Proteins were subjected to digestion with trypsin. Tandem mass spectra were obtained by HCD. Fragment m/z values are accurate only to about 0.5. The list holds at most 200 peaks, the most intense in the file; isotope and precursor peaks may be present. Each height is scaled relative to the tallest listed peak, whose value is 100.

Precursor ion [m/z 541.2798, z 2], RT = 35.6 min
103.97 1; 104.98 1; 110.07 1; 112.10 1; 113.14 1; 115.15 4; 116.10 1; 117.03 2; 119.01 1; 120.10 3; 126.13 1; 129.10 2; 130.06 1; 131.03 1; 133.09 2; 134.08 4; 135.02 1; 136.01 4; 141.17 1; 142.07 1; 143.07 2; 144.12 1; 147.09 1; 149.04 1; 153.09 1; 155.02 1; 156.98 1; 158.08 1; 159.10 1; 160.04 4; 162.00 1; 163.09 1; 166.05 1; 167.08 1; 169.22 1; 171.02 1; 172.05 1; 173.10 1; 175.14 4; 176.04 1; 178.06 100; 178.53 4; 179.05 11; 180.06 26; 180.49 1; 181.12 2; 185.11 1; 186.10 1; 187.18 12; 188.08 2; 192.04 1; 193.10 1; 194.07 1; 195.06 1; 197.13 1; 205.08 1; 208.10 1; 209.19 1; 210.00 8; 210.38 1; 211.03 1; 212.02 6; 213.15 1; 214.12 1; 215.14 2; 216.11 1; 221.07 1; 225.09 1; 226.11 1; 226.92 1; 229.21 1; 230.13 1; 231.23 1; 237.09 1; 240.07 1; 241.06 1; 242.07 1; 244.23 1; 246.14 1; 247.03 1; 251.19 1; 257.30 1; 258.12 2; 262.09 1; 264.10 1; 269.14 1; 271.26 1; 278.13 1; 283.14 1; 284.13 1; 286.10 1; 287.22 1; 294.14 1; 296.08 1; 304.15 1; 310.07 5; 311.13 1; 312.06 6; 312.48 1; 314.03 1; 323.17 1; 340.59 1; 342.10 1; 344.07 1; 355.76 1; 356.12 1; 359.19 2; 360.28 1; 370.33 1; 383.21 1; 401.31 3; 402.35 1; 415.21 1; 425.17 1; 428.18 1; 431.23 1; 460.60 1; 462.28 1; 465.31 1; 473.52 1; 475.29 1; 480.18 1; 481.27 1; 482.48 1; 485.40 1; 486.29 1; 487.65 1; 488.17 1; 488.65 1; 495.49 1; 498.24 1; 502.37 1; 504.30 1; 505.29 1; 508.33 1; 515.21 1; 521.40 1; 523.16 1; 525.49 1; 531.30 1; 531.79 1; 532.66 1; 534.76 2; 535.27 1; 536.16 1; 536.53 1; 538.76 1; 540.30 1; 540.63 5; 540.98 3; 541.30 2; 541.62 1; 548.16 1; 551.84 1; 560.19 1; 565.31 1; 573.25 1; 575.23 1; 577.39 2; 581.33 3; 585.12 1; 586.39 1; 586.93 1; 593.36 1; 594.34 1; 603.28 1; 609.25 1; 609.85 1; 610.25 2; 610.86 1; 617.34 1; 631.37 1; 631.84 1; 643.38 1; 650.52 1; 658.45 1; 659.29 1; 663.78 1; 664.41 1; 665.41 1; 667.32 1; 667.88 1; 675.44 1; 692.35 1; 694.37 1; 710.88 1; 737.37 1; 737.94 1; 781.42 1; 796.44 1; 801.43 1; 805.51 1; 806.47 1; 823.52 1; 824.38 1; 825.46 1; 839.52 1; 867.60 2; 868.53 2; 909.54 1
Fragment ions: y4 (401.31)
Best match: QQDVPLGEPV 0.30; else EGSQEKIYK 0.05; else other 0.65
Observed mass: 1080.545 Da